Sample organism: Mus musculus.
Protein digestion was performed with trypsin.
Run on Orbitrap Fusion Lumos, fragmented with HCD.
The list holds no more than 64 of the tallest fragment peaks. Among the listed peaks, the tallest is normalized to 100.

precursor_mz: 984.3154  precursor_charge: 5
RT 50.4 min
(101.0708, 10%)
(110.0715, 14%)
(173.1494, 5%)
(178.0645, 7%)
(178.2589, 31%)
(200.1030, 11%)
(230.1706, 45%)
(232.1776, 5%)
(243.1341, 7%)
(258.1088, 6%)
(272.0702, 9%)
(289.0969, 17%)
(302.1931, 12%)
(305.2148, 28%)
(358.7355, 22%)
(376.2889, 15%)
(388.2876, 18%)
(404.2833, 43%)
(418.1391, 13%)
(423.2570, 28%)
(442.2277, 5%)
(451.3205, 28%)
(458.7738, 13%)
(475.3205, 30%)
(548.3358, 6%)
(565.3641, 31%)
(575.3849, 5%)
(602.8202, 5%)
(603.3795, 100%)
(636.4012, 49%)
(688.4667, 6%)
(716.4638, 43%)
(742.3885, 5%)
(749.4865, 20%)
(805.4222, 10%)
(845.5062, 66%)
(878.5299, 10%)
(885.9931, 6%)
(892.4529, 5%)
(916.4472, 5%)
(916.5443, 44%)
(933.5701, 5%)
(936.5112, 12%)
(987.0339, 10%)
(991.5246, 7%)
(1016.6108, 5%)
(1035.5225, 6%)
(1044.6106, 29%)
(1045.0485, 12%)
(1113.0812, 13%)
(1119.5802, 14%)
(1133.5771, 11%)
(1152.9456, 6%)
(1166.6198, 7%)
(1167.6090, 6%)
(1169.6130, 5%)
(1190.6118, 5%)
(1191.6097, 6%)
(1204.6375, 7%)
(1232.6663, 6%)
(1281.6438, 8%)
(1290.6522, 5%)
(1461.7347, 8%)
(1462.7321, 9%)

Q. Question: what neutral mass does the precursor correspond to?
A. Evaluating 5 × (m/z − 1.00728) gives 4916.541 Da.

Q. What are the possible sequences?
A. [+304.2071]-VAQLEAQC[+57.0215]QEPC[+57.0215]K[+304.2071]DSVQIHDTTGK[+304.2071]DC[+57.0215]QEIANK[+304.2071] (prob. 99%)

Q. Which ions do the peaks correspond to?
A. 101.0708 [imm(Q)], 110.0715 [imm(H)], 200.1030 [internal AQ], 243.1341 [internal LE], 258.1088 [internal QE], 289.0969 [internal QC[+57.0215]], 305.2148 [cleaved tag], 376.2889 [a1], 404.2833 [b1], 418.1391 [internal C[+57.0215]QE], 442.2277 [internal AQLE], 451.3205 [y1], 475.3205 [b2], 548.3358 [y2-NH3], 565.3641 [y2], 575.3849 [a3], 603.3795 [b3], 636.4012 [y3], 688.4667 [a4], 716.4638 [b4], 742.3885 [y14^3+], 749.4865 [y4], 805.4222 [internal PC[+57.0215]K[+304.2071]D], 845.5062 [b5], 878.5299 [y5], 885.9931 [y10^2+], 892.4529 [internal PC[+57.0215]K[+304.2071]DS], 916.5443 [b6], 936.5112 [y11^2+], 987.0339 [y12^2+], 991.5246 [internal PC[+57.0215]K[+304.2071]DSV], 1016.6108 [a7], 1044.6106 [b7], 1113.0812 [y14^2+], 1133.5771 [b14^2+], 1152.9456 [y22^3+], 1166.6198 [y7], 1169.6130 [y15^2+], 1204.6375 [b8], 1281.6438 [y8], 1290.6522 [b17^2+], 1461.7347 [b10], 1462.7321 [b10 isotope]

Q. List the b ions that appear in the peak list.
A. b1, b2, b3, b4, b5, b6, b7, b8, b10, b14 and b17.